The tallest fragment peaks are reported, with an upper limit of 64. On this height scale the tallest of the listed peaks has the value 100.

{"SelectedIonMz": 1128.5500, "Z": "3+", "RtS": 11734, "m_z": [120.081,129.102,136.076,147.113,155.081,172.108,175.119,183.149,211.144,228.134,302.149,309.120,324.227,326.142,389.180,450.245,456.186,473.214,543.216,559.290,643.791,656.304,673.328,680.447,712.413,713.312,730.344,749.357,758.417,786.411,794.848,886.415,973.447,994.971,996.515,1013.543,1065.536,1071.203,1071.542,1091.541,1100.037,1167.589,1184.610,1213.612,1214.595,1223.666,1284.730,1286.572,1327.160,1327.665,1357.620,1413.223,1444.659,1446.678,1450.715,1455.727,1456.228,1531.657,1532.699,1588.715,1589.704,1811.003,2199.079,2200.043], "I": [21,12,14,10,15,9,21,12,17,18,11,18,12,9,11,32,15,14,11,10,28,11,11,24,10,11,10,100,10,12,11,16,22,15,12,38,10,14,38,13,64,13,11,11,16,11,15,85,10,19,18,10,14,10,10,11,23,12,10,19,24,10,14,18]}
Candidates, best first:
#1 GNPGFSGLNLNIPILSSLGSSAPSESHPSDFQR as its M+1 isotope [60%]
#2 GNPGFSGLN[+0.9840]LNIPILSSLGSSAPSESHPSDFQR [20%]
#3 GNPGFSGLNLN[+0.9840]IPILSSLGSSAPSESHPSDFQR [5%]
Protein: Regulation of nuclear pre-mRNA domain-containing protein 2 (RPRD2, Q5VT52) | Residues: 678-710 | Organism: Homo sapiens | Precursor neutral mass: 3382.628 Da (M+1 peak)
Annotated peaks (first sequence):
mz,ion
120.081,F immonium
155.081,internal PG
175.119,y1
183.149,internal IP-CO
211.144,internal IP
228.134,internal LN
302.149,internal PGF
309.120,b4-NH3
324.227,internal IPI
326.142,b4
389.180,internal PGFS
450.245,y3
456.186,b5-NH3
473.214,b5
543.216,b6-NH3
559.290,internal PGFSGL
643.791,y11++
713.312,b8-NH3
730.344,b8
749.357,y6
794.848,y15++
886.415,y7
973.447,y8
994.971,y19++
1071.203,y31+++
1071.542,b11
1091.541,y21-NH3++
1100.037,y21++
1167.589,b12-NH3
1184.610,b12
1213.612,y23++
1286.572,y11
1327.160,y25++
1327.665,y25++ iso1
1357.620,y12
1444.659,y13
1455.727,y28++
1456.228,y28++ iso1
1531.657,y14
1588.715,y15
2199.079,y21

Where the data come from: The sample derives from Homo sapiens. Experimental condition: run type: fraction series; strain: HEK293; material: cells; dose: 250 µg peptide; fraction: 04. The protein sample was treated with trypsin for digestion. Which fragmentation method? HCD.